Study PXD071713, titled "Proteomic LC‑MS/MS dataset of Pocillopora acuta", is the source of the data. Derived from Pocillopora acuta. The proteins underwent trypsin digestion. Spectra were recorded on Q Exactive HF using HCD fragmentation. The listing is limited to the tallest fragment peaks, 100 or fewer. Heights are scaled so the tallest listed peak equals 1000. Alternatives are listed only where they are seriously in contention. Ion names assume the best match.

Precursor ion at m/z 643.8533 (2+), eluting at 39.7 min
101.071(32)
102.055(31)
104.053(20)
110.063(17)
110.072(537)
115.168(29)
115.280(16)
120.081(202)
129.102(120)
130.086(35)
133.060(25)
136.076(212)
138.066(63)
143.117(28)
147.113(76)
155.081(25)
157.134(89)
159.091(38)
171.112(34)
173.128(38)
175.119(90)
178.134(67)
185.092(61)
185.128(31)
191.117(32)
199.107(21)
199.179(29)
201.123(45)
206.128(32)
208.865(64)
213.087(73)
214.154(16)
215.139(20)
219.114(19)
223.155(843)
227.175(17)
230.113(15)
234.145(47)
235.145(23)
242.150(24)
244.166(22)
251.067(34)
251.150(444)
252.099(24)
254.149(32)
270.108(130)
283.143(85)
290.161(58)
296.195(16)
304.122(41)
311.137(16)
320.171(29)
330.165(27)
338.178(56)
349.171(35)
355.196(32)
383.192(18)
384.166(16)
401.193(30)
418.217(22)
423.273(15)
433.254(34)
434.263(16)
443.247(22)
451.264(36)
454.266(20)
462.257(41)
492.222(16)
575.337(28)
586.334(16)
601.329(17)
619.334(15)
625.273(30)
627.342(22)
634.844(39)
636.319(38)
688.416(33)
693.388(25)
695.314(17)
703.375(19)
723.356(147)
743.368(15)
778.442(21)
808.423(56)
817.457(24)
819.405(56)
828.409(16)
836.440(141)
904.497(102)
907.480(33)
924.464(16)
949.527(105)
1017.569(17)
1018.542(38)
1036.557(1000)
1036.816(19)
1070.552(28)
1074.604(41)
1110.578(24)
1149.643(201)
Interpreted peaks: 175.119: y1 +R, 418.217: y3 +WG, 636.319: y5 +AF, 723.356: y6 +S, 836.440: y7 +I, 949.527: y8 +I, 1036.557: y9 +S, 1149.643: y10 +I, 251.150: b2 +HI, 338.178: b3 +S, 451.264: b4 +I, 401.193: y3-NH3, 819.405: y7-NH3, 1018.542: y9-H2O, 320.171: b3-H2O, 433.254: b4-H2O, 223.155: a2, 423.273: a4, 634.844: p-H2O++, 173.128: IS-CO internal, 191.117: AF-CO internal, 199.179: II-CO internal, 201.123: IS internal, 219.114: AF internal, 227.175: II internal, 492.222: SAFW internal, 110.072: imm. H, 120.081: imm. F, 159.091: imm. W
Suggested sequence: HISIISAFWGR, high, 99%
PTMs: none
Chemical formula: C61H91N17O14
Monoisotopic mass: 1285.6931 Da
Precursor error: -0.8 ppm
Backbone bonds with an ion: 8 of 10
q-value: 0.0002